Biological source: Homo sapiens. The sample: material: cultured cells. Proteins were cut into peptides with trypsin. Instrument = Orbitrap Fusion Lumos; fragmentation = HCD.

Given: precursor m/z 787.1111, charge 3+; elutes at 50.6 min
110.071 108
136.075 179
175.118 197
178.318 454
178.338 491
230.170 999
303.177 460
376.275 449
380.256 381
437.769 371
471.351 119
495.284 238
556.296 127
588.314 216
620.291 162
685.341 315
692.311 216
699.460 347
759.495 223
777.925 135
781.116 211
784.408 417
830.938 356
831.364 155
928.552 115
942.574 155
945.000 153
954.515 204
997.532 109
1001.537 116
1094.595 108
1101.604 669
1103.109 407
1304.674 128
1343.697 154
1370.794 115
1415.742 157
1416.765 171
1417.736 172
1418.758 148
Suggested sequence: K[+229.1629]ILDSVGIEADDDRLNK[+229.1629], 0.95
Modifications: a TMT 6/10/11-plex tag on K1 and a TMT 6/10/11-plex tag on K17
Molecular formula: C96[13C]8H177N25[15N]2O34
Calculated monoisotopic mass: 2358.3160 Da
Intensity explained: 45%
Bond coverage: 10 of 16
From protein: Large ribosomal subunit protein P2 (RPLP2, P05387)
Residues: 25-41
Order not shown by the fragments: L3-D4, S5-G7, A10-D11, R14-N16
Ions assigned: 376.28 (y1), 759.50 (y4), 380.26 (y4(2+)), 437.77 (y5(2+)), 495.28 (y6(2+)), 588.31 (y8(2+)), 1304.67 (y9), 1417.74 (y10), 830.94 (y13(2+)), 945.00 (y15(2+)), 1001.54 (y16(2+)), 471.35 (b2), 699.46 (b4), 942.57 (b7), 781.12 (p-H2O(3+)), 230.17 (tag ion)